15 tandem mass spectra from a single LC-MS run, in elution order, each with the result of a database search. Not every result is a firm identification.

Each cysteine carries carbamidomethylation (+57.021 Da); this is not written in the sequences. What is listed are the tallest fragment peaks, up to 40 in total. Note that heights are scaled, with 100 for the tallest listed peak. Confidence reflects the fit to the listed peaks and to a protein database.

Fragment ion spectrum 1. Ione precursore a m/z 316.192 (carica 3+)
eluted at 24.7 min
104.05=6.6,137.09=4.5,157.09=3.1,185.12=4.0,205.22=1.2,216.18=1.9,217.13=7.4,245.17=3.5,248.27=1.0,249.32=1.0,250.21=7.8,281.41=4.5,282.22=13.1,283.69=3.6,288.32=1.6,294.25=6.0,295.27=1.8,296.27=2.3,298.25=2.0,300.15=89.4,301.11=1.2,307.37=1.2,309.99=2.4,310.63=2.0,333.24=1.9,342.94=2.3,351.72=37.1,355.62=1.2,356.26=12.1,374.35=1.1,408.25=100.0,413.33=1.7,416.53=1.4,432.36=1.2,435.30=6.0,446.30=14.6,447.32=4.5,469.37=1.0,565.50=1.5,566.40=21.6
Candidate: MLK[+8.0142]PIGNR[+10.0083] [99%]
Labelled peaks: 185.12 is y1 | 217.13 is a2 | 245.17 is b2 | 282.22 is y2-NH3 | 283.69 is y5^2+ | 296.27 is b5^2+ | 351.72 is y6^2+ | 356.26 is y3 | 408.25 is y7^2+ | 566.40 is y5

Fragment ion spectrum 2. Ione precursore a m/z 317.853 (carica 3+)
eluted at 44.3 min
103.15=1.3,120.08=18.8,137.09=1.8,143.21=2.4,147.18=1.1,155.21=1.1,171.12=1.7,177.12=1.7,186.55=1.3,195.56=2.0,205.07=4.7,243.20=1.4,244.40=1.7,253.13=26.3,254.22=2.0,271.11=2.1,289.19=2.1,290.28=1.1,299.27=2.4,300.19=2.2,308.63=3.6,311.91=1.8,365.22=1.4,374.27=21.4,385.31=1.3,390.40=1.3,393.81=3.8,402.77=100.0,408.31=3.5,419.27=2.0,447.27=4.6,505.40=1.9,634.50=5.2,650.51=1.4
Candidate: FGLEDK[+8.0142]VK[+8.0142] [99%]
Labelled peaks: 120.08 is Imm-F | 205.07 is b2 | 253.13 is y4^2+ | 374.27 is y6^2+ | 393.81 is y7-H2O^2+ | 402.77 is y7^2+ | 447.27 is b4 | 505.40 is y4 | 634.50 is y5

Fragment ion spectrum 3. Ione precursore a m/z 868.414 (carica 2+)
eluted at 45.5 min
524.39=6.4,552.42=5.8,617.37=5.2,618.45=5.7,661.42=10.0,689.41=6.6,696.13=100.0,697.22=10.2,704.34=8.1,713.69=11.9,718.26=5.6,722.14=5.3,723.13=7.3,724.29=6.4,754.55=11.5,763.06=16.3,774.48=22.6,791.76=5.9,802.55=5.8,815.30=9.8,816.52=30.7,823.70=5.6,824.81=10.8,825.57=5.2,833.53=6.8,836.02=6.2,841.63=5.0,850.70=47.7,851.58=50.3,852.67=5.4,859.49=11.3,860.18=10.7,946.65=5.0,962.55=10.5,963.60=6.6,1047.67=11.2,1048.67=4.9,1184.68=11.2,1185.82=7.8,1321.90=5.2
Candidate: GLMIHHTGDANDYVGK[+8.0142] [90%]
Labelled peaks: 552.42 is b5 | 661.42 is a6 or y12^2+ | 689.41 is b6 | 763.06 is b14^2+ | 774.48 is y7 | 859.49 is p-H2O^2+ | 946.65 is y9 | 962.55 is b9 | 963.60 is b9 M+1 | 1047.67 is y10 | 1048.67 is y10 M+1 | 1184.68 is y11 | 1185.82 is y11 M+1

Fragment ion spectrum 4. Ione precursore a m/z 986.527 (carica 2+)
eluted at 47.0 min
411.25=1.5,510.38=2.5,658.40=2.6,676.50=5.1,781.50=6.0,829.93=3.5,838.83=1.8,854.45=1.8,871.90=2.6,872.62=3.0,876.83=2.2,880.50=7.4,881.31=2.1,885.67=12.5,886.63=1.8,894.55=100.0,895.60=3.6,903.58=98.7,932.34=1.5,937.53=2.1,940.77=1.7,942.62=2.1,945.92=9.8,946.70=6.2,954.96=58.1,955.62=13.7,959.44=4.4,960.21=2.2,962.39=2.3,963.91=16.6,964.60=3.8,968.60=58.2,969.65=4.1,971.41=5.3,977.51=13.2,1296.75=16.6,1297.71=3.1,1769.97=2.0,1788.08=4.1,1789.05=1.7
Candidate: R[+10.0083]VGGSNYQVPVEVR[+10.0083]PER[+10.0083] [85%] / other [15%]
Labelled peaks: 411.25 is y3 | 658.40 is y5-H2O | 676.50 is y5 | 781.50 is b14^2+ | 829.93 is b15^2+ | 854.45 is b8-H2O | 872.62 is b8 | 885.67 is b16-H2O^2+ | 894.55 is b16^2+ or y16-H2O^2+ | 903.58 is y16^2+ | 971.41 is b9 | 977.51 is p-H2O^2+ | 1296.75 is b12 | 1297.71 is b12 M+1 | 1769.97 is b16-H2O

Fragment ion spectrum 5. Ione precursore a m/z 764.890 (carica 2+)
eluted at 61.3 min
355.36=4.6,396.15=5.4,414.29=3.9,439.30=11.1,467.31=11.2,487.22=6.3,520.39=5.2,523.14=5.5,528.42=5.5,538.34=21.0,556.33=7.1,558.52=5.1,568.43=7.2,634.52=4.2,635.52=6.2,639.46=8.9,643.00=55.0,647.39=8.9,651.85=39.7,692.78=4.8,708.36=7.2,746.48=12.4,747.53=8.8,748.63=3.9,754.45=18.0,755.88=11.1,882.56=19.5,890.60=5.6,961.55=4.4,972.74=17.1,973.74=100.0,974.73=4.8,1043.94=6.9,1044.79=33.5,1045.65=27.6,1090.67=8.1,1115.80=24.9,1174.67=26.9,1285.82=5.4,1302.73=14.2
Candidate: IIQEYQDAEGNLK[+8.0142] [99%]
Labelled peaks: 355.36 is b3 | 439.30 is y4 | 467.31 is b4-NH3 | 568.43 is y5 | 639.46 is y6 | 643.00 is y11-H2O^2+ | 647.39 is b5 | 651.85 is y11^2+ | 708.36 is y12^2+ | 754.45 is y7 | 755.88 is p-H2O^2+ | 882.56 is y8 | 890.60 is b7 | 961.55 is b8 | 1045.65 is y9 | 1090.67 is b9 | 1174.67 is y10 | 1285.82 is y11-NH3 | 1302.73 is y11

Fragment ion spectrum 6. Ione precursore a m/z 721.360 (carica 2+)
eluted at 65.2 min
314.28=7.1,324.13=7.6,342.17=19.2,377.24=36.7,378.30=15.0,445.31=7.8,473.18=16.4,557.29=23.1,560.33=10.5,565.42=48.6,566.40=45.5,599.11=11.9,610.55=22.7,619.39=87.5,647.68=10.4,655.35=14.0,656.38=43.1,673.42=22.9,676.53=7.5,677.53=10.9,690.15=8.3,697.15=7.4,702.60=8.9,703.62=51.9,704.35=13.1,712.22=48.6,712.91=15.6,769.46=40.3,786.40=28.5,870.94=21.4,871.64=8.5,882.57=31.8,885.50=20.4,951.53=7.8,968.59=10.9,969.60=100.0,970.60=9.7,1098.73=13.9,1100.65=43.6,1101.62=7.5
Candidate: FGHMSLIVNEER[+10.0083] [99%]
Labelled peaks: 324.13 is b3-H2O | 342.17 is b3 | 445.31 is a4 | 473.18 is b4 | 557.29 is y4 | 560.33 is b5 | 610.55 is y10-H2O^2+ | 619.39 is y10^2+ | 655.35 is b6-H2O | 656.38 is y5 | 673.42 is b6 | 712.22 is p-H2O^2+ | 769.46 is y6 | 786.40 is b7 | 882.57 is y7 | 885.50 is b8 | 951.53 is y8-H2O | 969.60 is y8 | 970.60 is y8 M+1 | 1100.65 is y9 | 1101.62 is y9 M+1

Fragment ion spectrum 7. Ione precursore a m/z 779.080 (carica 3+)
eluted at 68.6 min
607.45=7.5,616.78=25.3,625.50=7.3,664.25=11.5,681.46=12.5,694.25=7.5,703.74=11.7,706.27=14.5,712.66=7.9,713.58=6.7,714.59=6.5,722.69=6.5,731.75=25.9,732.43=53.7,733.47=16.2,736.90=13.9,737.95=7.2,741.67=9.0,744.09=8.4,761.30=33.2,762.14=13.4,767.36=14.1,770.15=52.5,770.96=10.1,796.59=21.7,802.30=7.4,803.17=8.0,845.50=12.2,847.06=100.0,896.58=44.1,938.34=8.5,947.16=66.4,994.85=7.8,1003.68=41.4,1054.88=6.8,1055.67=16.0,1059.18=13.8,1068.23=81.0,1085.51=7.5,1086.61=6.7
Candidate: IIGHNDK[+8.0142]GELNGSFLPLAHER[+10.0083] [25%] / other [75%]
Labelled peaks: 732.43 is y6 | 733.47 is y6 M+1 | 736.90 is b14-H2O^2+ | 741.67 is y20^3+ | 845.50 is y7 | 1054.88 is y19^2+ | 1085.51 is b10

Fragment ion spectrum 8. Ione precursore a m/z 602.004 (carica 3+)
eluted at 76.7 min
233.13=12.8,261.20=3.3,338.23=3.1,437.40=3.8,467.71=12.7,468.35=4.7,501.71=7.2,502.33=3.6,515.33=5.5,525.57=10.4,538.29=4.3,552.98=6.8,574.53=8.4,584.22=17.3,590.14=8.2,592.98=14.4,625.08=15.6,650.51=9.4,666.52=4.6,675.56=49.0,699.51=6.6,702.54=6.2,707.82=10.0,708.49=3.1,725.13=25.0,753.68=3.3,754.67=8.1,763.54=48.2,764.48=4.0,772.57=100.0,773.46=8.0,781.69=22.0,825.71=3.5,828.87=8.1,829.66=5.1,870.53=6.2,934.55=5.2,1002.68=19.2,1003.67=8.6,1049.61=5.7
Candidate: EIIVTTPHPTAAFVAAR[+10.0083] [75%] / other [25%]
Labelled peaks: 338.23 is b3-H2O | 525.57 is y10^2+ | 538.29 is b5-H2O | 574.53 is y11^2+ | 625.08 is y12^2+ | 666.52 is y13-H2O^2+ | 675.56 is y13^2+ | 725.13 is y14^2+ | 754.67 is b7 | 772.57 is y15-H2O^2+ | 781.69 is y15^2+

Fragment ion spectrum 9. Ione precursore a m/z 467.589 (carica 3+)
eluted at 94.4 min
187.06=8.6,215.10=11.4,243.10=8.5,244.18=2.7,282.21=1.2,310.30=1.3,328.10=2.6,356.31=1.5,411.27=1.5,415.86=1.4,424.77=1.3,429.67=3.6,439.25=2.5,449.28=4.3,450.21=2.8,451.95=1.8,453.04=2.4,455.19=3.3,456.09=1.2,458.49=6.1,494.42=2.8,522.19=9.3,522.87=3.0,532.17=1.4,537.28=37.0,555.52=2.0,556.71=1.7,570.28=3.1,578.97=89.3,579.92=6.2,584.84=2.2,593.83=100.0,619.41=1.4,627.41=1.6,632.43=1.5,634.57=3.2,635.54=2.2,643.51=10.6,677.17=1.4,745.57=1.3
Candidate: DVLPEDIVDIHK[+8.0142] [70%] / other [30%]
Labelled peaks: 187.06 is a2 | 215.10 is b2 | 328.10 is b3 | 537.28 is y9^2+ | 584.84 is y10-H2O^2+ | 593.83 is y10^2+ | 643.51 is y11^2+

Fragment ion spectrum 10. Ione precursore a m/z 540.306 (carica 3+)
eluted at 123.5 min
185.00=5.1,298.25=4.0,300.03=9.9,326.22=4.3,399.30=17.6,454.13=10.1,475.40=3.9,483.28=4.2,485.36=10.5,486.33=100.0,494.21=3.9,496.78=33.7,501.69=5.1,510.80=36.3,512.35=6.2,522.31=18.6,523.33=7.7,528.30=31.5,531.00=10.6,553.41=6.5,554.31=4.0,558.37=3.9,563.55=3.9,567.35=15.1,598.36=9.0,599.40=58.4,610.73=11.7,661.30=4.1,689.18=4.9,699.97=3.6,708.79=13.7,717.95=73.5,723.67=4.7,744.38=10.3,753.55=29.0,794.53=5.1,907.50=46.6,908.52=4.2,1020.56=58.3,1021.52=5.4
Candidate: IALDHIDEIISTIR[+10.0083] [99%]
Labelled peaks: 399.30 is y3 | 454.13 is b8^2+ | 486.33 is y4 | 510.80 is b9^2+ | 522.31 is a5 | 558.37 is b10-H2O^2+ | 567.35 is b10^2+ | 599.40 is y5 | 610.73 is b11^2+ | 708.79 is b13-H2O^2+ or y12-H2O^2+ | 717.95 is y12^2+ or b13^2+ | 744.38 is y13-H2O^2+ | 753.55 is y13^2+ | 907.50 is b8 | 908.52 is b8 M+1 | 1020.56 is b9 | 1021.52 is b9 M+1

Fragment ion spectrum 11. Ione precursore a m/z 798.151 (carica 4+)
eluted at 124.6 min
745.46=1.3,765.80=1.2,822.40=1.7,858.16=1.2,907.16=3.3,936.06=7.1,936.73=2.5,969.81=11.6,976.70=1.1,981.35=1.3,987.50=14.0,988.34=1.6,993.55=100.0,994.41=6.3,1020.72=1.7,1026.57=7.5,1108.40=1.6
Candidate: IVATSFDEIFDGK[+8.0142]DHK[+8.0142]FDYSLYELANK[+8.0142] [90%]
Labelled peaks: 936.06 is y23^3+ | 969.81 is y24^3+ | 987.50 is y25-H2O^3+ or y25-NH3^3+ | 993.55 is y25^3+

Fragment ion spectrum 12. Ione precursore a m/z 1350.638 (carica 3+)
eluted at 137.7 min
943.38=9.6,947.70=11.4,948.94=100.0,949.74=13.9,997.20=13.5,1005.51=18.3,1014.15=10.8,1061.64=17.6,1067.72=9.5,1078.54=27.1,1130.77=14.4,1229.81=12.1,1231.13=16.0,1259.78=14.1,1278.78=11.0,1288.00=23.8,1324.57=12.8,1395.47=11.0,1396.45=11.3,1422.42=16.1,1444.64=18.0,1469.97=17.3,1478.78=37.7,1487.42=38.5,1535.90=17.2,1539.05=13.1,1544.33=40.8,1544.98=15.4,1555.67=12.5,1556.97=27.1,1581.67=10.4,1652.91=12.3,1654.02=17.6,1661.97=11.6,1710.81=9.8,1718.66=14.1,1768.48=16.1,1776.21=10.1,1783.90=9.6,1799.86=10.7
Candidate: ESNGQVNAYNPSGASGLFQTMPGWGPTN[+0.9840]TVDQQINAAVK [25%] / ESNGQVNAYNPSGASGLFQTMPGWGPTNTVDQQIN[+0.9840]AAVK [15%] / other [60%]
Labelled peaks (best match): 948.94 is y18^2+ | 1288.00 is y24^2+ | 1324.57 is b26^2+ | 1395.47 is y27^2+ | 1487.42 is y29^2+ | 1544.33 is y30^2+ | 1556.97 is y15 | 1718.66 is y33^2+ or b33^2+ | 1799.86 is y17

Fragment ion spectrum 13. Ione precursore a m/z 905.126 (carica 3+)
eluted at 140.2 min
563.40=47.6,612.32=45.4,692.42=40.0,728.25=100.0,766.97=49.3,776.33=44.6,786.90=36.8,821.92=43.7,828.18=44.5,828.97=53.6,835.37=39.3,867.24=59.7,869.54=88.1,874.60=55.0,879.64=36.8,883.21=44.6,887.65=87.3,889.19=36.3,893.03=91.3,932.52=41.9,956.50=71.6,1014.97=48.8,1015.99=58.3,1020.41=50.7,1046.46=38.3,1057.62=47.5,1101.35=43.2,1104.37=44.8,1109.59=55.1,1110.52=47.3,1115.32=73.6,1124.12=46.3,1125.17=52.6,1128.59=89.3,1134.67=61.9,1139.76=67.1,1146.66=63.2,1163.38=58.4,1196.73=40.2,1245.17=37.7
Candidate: AGIEGLDEFLTGPTAIATSSEDAVAAAK[+8.0142] [90%]
Labelled peaks: 828.97 is b17^2+ | 869.54 is y9 | 879.64 is b18^2+ | 932.52 is b9 | 956.50 is y10 | 1057.62 is y11 | 1124.12 is b23^2+ | 1128.59 is y12 | 1146.66 is b11

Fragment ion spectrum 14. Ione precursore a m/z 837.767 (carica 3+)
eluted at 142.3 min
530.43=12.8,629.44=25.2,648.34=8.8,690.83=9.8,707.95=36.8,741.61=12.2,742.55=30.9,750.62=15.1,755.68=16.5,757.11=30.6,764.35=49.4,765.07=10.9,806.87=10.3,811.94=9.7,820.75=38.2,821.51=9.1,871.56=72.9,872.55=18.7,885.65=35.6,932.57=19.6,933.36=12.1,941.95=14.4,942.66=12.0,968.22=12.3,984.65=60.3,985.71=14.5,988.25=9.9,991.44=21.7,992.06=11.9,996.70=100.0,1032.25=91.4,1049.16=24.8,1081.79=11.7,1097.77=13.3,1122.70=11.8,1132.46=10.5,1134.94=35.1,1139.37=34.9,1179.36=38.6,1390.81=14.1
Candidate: FSDVAGADEEK[+8.0142]QELIEIVDFLK[+8.0142] [99%]
Labelled peaks: 530.43 is y4 | 629.44 is y5 | 648.34 is b7 | 707.95 is b13^2+ | 742.55 is y6 | 764.35 is b14^2+ | 811.94 is b15-H2O^2+ | 820.75 is b15^2+ | 871.56 is y7 | 872.55 is y7 M+1 | 885.65 is b16^2+ | 932.57 is y15^2+ | 941.95 is b17^2+ | 968.22 is y16^2+ | 984.65 is y8 | 985.71 is y8 M+1 | 991.44 is b18^2+ | 996.70 is y17^2+ | 1032.25 is y18^2+ | 1049.16 is b19^2+ | 1081.79 is y19^2+ | 1097.77 is y9 | 1122.70 is b20^2+ | 1139.37 is y20^2+ | 1179.36 is b21^2+

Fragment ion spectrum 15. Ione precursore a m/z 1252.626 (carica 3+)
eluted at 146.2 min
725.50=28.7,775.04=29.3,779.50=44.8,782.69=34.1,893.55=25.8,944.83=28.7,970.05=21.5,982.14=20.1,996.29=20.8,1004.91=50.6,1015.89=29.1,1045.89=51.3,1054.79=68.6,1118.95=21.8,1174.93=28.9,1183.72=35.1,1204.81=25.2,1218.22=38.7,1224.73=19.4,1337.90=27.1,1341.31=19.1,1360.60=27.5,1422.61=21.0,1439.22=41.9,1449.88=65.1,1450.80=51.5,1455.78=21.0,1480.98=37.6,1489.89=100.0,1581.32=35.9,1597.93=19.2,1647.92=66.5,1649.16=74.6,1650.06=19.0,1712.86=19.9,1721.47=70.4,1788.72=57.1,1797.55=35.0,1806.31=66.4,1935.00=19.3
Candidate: FAQLLEEIK[+8.0142]QQLNSTADAVQEQDQQLSNNFGLQ [60%] / other [40%]
Labelled peaks: 725.50 is b12^2+ | 779.50 is y7 | 782.69 is b13^2+ | 944.83 is b8 | 996.29 is b18-H2O^2+ | 1004.91 is b18^2+ | 1045.89 is b19-H2O^2+ | 1054.79 is b19^2+ | 1118.95 is b20^2+ | 1449.88 is b12 | 1450.80 is b12 M+1 | 1649.16 is y29^2+ or y14

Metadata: Sample origin: Staphylococcus aureus subsp. aureus str. Newman. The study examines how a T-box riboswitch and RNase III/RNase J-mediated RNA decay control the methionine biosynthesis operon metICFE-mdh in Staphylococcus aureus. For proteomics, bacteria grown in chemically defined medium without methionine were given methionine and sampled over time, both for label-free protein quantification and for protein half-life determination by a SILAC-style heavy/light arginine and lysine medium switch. The digesting enzyme was trypsin. Fragmentation by CID. Expect fragment mass errors of up to 0.5 m/z.